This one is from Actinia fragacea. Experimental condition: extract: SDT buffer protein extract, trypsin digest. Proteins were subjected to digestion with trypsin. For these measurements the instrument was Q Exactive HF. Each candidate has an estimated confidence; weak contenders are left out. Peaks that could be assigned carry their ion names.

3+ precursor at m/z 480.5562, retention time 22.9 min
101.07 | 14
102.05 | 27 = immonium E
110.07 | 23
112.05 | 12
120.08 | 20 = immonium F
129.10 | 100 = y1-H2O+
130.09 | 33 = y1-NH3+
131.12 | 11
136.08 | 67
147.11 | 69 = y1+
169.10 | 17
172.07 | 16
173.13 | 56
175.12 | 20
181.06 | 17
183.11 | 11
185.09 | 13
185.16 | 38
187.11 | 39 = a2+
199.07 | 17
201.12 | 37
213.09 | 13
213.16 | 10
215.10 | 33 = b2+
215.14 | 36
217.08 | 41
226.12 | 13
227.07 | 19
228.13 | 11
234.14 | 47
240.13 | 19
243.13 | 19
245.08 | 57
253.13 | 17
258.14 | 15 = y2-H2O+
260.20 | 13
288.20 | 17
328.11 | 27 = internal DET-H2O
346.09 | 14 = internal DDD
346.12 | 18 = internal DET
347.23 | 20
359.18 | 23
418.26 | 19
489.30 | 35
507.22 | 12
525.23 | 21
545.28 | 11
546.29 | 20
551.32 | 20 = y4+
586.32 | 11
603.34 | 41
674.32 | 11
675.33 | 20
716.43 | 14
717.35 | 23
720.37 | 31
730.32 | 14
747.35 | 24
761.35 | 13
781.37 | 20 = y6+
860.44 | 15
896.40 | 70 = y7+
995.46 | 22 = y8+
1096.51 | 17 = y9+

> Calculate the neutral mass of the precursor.
It is 1438.647 Da, since (m/z − 1.00728) × 3 gives that value.

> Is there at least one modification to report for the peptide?
No, none.

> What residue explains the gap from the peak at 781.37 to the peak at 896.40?
The gap equals 115.03 and corresponds to aspartate (D), which has a residue mass of 115.03.

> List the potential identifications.
VDETVDDDFKEK
How sure: 99%

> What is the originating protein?
Epidermal growth factor receptor substrate 15-like 1 isoform X1 (LOC116308367, A0A6P8J4M2, Actinia tenebrosa), residues 621 to 632.

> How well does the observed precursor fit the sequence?
The calculated value is m/z 480.5561, and the resulting error is +0.3 ppm.